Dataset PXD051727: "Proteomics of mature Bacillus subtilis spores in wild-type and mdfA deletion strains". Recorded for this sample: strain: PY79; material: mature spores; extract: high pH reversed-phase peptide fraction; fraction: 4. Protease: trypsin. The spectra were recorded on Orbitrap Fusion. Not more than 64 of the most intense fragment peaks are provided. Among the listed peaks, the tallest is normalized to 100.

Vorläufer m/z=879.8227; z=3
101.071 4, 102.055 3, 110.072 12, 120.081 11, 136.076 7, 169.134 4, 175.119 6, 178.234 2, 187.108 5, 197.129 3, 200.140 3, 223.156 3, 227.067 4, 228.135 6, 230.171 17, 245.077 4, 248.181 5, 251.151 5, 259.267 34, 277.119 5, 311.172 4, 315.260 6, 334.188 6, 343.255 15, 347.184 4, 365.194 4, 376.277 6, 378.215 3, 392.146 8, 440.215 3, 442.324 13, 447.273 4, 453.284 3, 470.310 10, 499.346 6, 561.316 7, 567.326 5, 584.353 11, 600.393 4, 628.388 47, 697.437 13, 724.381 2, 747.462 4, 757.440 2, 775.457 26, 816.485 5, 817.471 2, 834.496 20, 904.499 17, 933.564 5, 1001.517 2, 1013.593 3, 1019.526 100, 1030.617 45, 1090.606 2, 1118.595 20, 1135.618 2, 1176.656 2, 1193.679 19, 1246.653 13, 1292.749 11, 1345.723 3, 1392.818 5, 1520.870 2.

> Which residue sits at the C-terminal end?
Arginine (R)

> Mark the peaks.
175.12: y1 +R
470.31: y4 +PVV
584.35: y5 +N
697.44: y6 +L
834.50: y7 +H
933.56: y8 +V
1030.62: y9 +P
1193.68: y10 +Y
1292.75: y11 +V
343.26: b1 +(tmt)-I
442.32: b2 +V
499.35: b3 +G
628.39: b4 +E
775.46: b5 +F
904.50: b6 +E
1019.53: b7 +D
1118.60: b8 +V
1246.65: b9 +Q
1345.72: b10 +V
453.28: y4-NH3
567.33: y5-NH3
817.47: y7-NH3
1013.59: y9-NH3
1176.66: y10-NH3
757.44: b5-H2O
1001.52: b7-H2O
315.26: a1
600.39: a4
747.46: a5
1090.61: a8
169.13: int(PV-CO)
197.13: int(PV)
200.14: int(VQ-CO)
223.16: int(HL-CO)
227.07: int(ED-H2O)
228.14: int(VQ)
245.08: int(ED)
251.15: int(HL)
277.12: int(EF)
311.17: int(NPV)
334.19: int(PVH)
365.19: int(HLN)
392.15: int(FED)
447.27: int(PVHL)
561.32: int(PVHLN)
101.07: imm. Q
102.06: imm. E
110.07: imm. H
120.08: imm. F
136.08: imm. Y
230.17: cleaved tag

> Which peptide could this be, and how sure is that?
- (tmt)-IVGEFEDVQVVYPVHLNPVVR (99%)

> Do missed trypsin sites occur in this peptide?
It has none.

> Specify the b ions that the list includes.
b1, b2, b3, b4, b5, b6, b7, b8, b9 and b10.

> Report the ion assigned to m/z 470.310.
m/z 470.310, ion y4, the last 4 residues (PVVR), charge 1+.